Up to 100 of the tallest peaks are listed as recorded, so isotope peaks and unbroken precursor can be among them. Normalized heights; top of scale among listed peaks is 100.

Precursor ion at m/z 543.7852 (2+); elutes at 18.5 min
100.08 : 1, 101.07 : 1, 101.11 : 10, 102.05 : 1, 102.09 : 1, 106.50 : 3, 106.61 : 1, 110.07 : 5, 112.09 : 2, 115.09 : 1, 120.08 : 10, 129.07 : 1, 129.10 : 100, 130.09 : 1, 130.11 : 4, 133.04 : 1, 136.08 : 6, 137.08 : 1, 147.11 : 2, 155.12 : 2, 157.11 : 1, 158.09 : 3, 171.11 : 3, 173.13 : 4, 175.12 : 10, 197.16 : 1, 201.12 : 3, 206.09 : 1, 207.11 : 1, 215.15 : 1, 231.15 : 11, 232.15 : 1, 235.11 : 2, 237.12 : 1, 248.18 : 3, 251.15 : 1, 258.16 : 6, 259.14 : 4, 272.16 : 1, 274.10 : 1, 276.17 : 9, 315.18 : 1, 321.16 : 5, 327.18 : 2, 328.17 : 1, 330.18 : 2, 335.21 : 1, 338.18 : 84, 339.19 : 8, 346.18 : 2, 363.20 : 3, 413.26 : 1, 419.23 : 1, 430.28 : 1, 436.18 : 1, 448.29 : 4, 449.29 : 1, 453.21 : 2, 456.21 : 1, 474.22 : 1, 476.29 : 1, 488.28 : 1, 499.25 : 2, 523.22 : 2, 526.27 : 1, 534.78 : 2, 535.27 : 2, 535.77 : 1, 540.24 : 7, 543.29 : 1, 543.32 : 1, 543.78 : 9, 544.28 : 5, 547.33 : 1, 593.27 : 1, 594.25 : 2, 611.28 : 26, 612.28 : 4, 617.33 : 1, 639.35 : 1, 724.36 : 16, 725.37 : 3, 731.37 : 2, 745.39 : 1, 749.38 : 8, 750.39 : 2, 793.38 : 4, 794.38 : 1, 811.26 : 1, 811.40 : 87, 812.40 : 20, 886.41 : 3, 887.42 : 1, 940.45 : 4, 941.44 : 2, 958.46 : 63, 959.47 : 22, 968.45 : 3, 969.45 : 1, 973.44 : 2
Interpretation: KFSIASDYR [very strong]
Modifications: none | Precursor error: +4.9 ppm | Intensity explained: 74% | Backbone bonds with an ion: 8 of 8 | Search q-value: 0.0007 | Source protein: Serine (or cysteine) peptidase inhibitor, clade A, member 3K (Serpina3k, A0A0R4J0I1) | Measured neutral mass: 1085.556 Da | Termini: one end was not made by the enzyme
Ion assignments:
a1: 101.11
immonium R-NH3: 112.09
immonium F: 120.08
immonium Y: 136.08
immonium Y isotope: 137.08
y1-H2O: 157.11
y1-NH3: 158.09
int(SI-CO): 173.13
y1: 175.12
int(SI): 201.12
int(FS-CO): 207.11
int(FS): 235.11
a2: 248.18
b2-H2O: 258.16
b2-NH3: 259.14
int(SIA): 272.16
int(ASD): 274.10
b2: 276.17
y2-NH3: 321.16
a3: 335.21
y2: 338.18
y2 isotope: 339.19
b3-NH3: 346.18
b3: 363.20
int(FSIA): 419.23
y3-NH3: 436.18
a4: 448.29
a4 isotope: 449.29
y3: 453.21
b4: 476.29
y4-NH3: 523.22
parent-H2O^2+: 534.78
parent-NH3^2+: 535.27
parent-NH3^2+ isotope: 535.77
y4: 540.24
parent^2+: 543.78
parent^2+ isotope: 544.28
b5: 547.33
y5-H2O: 593.27
y5-NH3: 594.25
y5: 611.28
y5 isotope: 612.28
b6-NH3: 617.33
y6: 724.36
y6 isotope: 725.37
b7-H2O: 731.37
b7: 749.38
b7 isotope: 750.39
y7-H2O: 793.38
y7-NH3: 794.38
y7: 811.40
y7 isotope: 812.40
y8-H2O: 940.45
y8-NH3: 941.44
y8: 958.46
y8 isotope: 959.47

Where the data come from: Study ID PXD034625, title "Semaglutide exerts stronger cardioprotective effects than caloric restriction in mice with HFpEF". Sample origin: Mus musculus. Recorded for this sample: material: blood plasma. Proteins were cut into peptides with trypsin. Fragmentation = HCD.